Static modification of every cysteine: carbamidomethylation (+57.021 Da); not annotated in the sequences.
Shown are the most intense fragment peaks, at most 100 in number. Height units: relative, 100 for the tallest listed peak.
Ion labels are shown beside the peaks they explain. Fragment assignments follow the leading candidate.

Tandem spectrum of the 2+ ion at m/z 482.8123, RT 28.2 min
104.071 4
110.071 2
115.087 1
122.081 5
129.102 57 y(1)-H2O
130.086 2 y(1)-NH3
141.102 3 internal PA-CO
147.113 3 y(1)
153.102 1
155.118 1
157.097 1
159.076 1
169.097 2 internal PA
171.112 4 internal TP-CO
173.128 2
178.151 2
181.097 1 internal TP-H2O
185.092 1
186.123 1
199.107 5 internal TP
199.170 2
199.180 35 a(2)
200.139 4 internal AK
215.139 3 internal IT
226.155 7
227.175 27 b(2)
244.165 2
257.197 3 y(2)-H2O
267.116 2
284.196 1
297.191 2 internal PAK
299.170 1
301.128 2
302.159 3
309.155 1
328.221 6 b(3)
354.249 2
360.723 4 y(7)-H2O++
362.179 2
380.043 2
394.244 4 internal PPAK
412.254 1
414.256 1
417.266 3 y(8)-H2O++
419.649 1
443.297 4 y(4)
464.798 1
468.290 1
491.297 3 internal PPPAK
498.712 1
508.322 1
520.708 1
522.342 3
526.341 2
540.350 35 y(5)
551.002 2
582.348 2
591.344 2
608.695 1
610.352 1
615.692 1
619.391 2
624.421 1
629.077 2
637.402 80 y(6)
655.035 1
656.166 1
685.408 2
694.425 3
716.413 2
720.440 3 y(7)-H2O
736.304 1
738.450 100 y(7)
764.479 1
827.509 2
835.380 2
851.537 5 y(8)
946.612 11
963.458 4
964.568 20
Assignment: IITPPPAKK
Estimated confidence: 98%
Not ruled out: n/a
PTMs: none
Chemical formula: C46H81N11O11
Error: -1.7 ppm
Matched intensity: 76%
From protein: Core histone macro-H2A.1 (MACROH2A1, O75367)
Protein positions: 127-135
Taxon: Homo sapiens
Order not shown by the fragments: P6-K8

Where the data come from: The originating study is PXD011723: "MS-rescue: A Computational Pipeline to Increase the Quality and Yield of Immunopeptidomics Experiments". Sample source (organism): Homo sapiens. Immunopeptidomics of the Jurkat T-cell leukemia line, in which HLA class I peptides were isolated after cell lysis with different detergents at concentrations above or below their critical micelle concentration. The data serve to test a computational pipeline that refines peptide-spectrum assignment using the HLA allele binding specificities of the cell line. The spectra come from peptides that were not subjected to protease digestion. The instrument used was Orbitrap Fusion Lumos.